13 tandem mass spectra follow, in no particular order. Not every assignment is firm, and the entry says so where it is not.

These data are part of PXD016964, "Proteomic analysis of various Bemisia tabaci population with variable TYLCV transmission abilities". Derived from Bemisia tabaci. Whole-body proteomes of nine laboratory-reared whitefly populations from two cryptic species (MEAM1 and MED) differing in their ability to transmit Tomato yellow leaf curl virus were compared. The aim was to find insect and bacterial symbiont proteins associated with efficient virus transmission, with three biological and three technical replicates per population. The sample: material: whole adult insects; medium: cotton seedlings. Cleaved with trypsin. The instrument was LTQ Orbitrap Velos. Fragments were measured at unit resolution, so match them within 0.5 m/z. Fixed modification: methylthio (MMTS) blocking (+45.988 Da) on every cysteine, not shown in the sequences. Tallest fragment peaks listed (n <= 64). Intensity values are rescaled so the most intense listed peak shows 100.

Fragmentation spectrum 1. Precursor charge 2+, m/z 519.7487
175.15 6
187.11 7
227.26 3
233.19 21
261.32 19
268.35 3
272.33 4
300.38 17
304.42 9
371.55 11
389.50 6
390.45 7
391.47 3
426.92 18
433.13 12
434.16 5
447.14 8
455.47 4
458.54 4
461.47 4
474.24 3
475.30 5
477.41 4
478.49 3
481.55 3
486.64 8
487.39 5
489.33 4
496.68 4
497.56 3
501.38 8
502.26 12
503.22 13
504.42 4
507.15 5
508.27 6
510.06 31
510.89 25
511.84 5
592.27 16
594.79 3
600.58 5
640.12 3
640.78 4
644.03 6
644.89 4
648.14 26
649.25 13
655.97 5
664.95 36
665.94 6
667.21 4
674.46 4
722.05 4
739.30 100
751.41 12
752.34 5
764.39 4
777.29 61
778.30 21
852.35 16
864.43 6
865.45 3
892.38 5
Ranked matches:
#1 DAIFDAMGAK (prob. 80%)
Neutral mass: 1037.483 Da
Explained peaks: 187.11: b_2 | 300.38: b_3 | 426.92: y_8^2 | 447.14: b_4 | 592.27: y_6 | 739.30: y_7 | 764.39: b_7 | 852.35: y_8 | 892.38: b_9

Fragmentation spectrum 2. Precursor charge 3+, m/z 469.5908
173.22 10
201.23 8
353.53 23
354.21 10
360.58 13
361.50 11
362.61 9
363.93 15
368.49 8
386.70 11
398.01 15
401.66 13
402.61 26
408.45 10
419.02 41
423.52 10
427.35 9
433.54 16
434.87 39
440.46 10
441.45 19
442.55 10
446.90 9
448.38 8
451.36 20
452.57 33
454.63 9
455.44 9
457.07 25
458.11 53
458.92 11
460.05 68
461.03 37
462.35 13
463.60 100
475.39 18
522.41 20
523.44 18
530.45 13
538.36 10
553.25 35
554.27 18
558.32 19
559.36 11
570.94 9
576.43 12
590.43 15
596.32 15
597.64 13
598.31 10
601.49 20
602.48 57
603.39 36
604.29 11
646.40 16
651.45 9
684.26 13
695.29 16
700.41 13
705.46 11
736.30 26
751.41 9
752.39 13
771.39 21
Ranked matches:
#1 QSNQLMFGVVKR (prob. 60%)
Neutral mass: 1405.751 Da
Explained peaks: 353.53: y_6^2 | 419.02: y_7^2 | 458.11: b_4 | 458.92: b_4+i | 463.60: parent-18^3 | 475.39: y_8^2 | 553.25: b_10^2 or b_5-18 | 558.32: y_5 | 596.32: y_10^2 | 705.46: y_6

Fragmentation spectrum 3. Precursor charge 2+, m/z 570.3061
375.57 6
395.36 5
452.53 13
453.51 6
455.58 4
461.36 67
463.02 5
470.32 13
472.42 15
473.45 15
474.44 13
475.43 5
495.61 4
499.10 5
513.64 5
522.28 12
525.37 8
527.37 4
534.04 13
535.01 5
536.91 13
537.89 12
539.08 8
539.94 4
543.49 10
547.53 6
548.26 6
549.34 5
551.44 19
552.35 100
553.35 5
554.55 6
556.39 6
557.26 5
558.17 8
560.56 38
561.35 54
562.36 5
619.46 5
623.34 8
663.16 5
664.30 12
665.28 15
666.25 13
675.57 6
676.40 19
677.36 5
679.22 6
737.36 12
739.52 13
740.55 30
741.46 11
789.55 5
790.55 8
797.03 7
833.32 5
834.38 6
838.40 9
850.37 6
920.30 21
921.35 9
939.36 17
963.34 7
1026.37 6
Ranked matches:
#1 ISTTNTFTVR (prob. 98%)
Share of listed intensity explained: 25%
Neutral mass: 1138.598 Da
Explained peaks: 461.36: y_8-18^2 | 470.32: y_8^2 | 522.28: y_4 | 561.35: parent-18^2 | 623.34: y_5 | 737.36: y_6 | 838.40: y_7 | 939.36: y_8 | 1026.37: y_9

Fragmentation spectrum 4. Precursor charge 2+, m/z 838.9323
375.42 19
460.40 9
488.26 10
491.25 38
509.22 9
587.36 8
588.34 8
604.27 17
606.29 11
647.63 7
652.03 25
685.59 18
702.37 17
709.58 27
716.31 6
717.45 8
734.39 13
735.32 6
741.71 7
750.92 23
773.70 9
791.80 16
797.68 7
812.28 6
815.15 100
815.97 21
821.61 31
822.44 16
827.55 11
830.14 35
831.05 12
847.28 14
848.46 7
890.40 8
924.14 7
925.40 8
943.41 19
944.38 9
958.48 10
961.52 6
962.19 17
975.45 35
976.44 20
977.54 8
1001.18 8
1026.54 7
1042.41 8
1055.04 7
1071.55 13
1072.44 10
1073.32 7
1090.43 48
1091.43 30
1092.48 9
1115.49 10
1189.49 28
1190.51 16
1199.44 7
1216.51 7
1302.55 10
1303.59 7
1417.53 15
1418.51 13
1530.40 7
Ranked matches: not identified
Neutral mass: 1675.850 Da

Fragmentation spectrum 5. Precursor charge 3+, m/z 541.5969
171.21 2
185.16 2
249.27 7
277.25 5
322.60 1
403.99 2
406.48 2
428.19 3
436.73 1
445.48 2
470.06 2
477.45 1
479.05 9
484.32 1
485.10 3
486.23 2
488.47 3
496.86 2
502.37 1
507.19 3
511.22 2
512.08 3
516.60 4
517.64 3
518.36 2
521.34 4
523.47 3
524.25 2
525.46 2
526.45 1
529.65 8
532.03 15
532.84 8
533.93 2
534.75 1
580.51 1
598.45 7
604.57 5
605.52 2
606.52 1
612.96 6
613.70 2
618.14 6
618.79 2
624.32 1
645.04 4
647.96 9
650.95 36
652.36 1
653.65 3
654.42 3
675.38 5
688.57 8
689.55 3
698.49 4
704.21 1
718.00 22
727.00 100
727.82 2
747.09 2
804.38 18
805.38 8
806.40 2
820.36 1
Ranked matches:
#1 AVGTVEREEDSQFR (prob. 80%)
Neutral mass: 1621.769 Da
Explained peaks: 428.19: b_5 | 479.05: y_12-18^3 | 598.45: y_9^2 | 647.96: y_10^2 | 650.95: b_12^2 | 698.49: y_11^2 | 718.00: y_12-18^2 | 727.00: y_12^2

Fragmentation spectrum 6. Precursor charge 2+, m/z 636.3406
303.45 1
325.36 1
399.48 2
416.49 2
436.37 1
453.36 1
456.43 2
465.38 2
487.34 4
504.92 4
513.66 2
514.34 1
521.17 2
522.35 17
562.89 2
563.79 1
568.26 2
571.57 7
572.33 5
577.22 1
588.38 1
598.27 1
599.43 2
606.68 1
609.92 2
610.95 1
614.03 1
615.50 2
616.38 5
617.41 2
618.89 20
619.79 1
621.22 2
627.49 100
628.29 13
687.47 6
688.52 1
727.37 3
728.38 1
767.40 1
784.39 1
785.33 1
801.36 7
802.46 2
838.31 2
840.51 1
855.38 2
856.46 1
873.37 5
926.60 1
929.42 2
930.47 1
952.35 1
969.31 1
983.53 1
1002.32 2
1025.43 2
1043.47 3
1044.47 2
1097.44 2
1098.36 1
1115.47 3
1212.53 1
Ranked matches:
#1 EVNQNAEALKR (prob. 99%)
Share of listed intensity explained: 58%
Neutral mass: 1270.667 Da
Explained peaks: 487.34: y_4 | 522.35: y_9^2 | 562.89: y_10-18^2 | 616.38: y_5 | 617.41: y_5+i | 627.49: parent-18^2 | 687.47: y_6 | 688.52: y_6+i | 801.36: y_7 | 802.46: y_7+i | 929.42: y_8 | 930.47: y_8+i | 1043.47: y_9 | 1044.47: y_9+i | 1097.44: b_10 | 1098.36: b_10+i

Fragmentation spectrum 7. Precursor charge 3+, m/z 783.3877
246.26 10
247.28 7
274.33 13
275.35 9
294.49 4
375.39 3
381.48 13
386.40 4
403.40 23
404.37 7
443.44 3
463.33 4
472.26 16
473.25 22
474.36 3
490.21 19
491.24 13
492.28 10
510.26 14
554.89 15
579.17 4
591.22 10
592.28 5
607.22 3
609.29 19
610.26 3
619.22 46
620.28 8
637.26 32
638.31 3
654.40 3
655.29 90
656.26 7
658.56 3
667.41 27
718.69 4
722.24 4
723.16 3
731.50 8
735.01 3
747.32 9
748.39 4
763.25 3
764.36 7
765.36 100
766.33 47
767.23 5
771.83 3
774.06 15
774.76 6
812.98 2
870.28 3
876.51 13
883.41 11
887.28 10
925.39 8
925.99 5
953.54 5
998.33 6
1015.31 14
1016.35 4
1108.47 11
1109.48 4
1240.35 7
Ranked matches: unidentified
Neutral mass: 2347.141 Da

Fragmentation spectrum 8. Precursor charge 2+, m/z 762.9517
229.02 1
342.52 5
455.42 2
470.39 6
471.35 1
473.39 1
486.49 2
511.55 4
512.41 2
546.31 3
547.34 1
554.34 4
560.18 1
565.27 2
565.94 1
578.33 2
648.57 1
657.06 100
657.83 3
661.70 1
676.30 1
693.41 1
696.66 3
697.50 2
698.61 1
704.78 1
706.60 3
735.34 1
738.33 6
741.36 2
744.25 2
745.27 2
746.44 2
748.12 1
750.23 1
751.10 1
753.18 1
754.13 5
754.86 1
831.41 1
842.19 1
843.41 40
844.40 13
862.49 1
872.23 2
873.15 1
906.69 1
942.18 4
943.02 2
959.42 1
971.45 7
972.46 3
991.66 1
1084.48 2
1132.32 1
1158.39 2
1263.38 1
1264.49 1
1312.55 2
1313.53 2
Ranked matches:
#1 IVPMLKPGAGVVTSR (prob. 90%)
Share of listed intensity explained: 66%
Neutral mass: 1523.889 Da
Explained peaks: 554.34: b_5 | 657.06: y_13^2 | 706.60: y_14^2 | 754.13: parent-18^2 | 843.41: y_9 | 844.40: y_9+i | 971.45: y_10 | 972.46: y_10+i | 1084.48: y_11 | 1312.55: y_13 | 1313.53: y_13+i

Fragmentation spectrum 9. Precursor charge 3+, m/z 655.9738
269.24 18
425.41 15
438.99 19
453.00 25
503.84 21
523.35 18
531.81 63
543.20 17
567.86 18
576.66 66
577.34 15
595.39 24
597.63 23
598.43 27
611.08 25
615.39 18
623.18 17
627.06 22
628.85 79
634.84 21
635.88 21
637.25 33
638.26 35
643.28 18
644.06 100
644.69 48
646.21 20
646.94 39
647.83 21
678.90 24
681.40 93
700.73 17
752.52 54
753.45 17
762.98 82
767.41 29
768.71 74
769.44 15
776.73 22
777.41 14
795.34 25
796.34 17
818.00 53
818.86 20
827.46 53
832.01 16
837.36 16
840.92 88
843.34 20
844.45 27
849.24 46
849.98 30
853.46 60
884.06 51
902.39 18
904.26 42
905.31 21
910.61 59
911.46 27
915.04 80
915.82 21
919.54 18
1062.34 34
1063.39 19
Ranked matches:
#1 HMQQQNHPQNLFMANK (prob. 85%)
Share of listed intensity explained: 30%
Neutral mass: 1964.900 Da
Explained peaks: 453.00: b_11^3 or b_7^2 | 531.81: y_9^2 | 678.90: b_11^2 | 752.52: b_12^2 | 767.41: b_6 | 818.00: b_13^2 | 837.36: y_7 | 844.45: b_14-18^2 | 849.24: y_14^2 | 853.46: b_14^2 | 904.26: b_7 | 905.31: b_7+i | 910.61: b_15^2 | 915.04: y_15^2 | 1062.34: y_9 | 1063.39: y_9+i

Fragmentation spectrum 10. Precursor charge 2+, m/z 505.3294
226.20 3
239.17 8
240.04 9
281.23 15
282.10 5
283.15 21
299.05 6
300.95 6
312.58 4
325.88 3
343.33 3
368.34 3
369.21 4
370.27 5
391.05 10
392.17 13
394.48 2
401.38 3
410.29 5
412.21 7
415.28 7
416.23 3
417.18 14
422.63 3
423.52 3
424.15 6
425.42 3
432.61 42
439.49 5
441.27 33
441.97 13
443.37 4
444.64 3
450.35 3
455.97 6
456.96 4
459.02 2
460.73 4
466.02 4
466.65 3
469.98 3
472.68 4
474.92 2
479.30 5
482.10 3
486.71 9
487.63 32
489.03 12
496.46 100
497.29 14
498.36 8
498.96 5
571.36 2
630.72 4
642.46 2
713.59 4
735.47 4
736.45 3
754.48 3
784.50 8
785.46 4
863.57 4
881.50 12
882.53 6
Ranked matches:
#1 KPAAAKPAKK (prob. 95%)
Share of listed intensity explained: 41%
Neutral mass: 1008.644 Da
Explained peaks: 226.20: b_2 | 432.61: b_9^2 | 441.27: y_9^2 | 443.37: y_4 | 496.46: parent-18^2 | 571.36: y_5 | 642.46: y_6 | 713.59: y_7 | 735.47: b_8 | 784.50: y_8 | 785.46: y_8+i | 881.50: y_9 | 882.53: y_9+i

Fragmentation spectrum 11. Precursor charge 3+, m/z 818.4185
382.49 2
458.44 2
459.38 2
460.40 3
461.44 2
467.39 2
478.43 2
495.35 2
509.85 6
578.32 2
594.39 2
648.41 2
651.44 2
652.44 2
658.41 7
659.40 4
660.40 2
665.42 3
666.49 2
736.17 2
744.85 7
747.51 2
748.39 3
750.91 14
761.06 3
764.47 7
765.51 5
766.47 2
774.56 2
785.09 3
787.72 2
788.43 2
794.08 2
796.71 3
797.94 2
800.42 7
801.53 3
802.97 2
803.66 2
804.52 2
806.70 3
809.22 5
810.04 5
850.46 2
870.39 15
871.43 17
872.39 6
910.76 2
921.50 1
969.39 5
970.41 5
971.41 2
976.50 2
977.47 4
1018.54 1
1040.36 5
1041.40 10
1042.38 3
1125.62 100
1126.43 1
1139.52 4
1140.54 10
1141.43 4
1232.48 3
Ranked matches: none found
Neutral mass: 2452.234 Da

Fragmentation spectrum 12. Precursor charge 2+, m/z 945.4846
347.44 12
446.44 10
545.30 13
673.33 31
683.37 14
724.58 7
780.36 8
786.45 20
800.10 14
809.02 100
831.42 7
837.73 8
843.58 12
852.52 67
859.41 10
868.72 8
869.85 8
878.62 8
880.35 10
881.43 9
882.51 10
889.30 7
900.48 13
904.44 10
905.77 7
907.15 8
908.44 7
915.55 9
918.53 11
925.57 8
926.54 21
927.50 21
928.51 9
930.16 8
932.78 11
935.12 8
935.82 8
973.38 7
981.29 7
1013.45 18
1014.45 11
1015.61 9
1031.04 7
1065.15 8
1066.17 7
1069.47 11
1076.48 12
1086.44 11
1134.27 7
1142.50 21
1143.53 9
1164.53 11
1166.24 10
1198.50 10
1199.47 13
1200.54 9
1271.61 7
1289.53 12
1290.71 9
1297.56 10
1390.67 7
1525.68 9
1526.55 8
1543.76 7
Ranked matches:
#1 SVSPETFENLIQVVGDR (prob. 99%)
Share of listed intensity explained: 53%
Neutral mass: 1888.955 Da
Explained peaks: 446.44: y_4 | 545.30: y_5 | 673.33: y_6 | 786.45: y_7 | 809.02: y_14^2 | 843.58: y_15-18^2 | 852.52: y_15^2 | 859.41: b_8-18 | 882.51: y_8-17 | 973.38: b_9-18 | 1013.45: y_9 | 1014.45: y_9+i | 1076.48: a_10 | 1086.44: b_10-18 | 1142.50: y_10 | 1143.53: y_10+i | 1199.47: b_11-18 | 1271.61: y_11-18 | 1289.53: y_11 | 1290.71: y_11+i | 1390.67: y_12 | 1525.68: b_14-18 | 1526.55: b_14-18+i | 1543.76: b_14

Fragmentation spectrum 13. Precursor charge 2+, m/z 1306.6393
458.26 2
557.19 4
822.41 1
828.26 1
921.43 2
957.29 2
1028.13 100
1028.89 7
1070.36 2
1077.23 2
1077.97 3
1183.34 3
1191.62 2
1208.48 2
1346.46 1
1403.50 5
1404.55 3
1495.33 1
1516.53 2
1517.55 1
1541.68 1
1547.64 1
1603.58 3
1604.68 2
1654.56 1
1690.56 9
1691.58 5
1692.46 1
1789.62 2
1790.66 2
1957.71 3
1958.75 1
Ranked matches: unidentified
Neutral mass: 2611.264 Da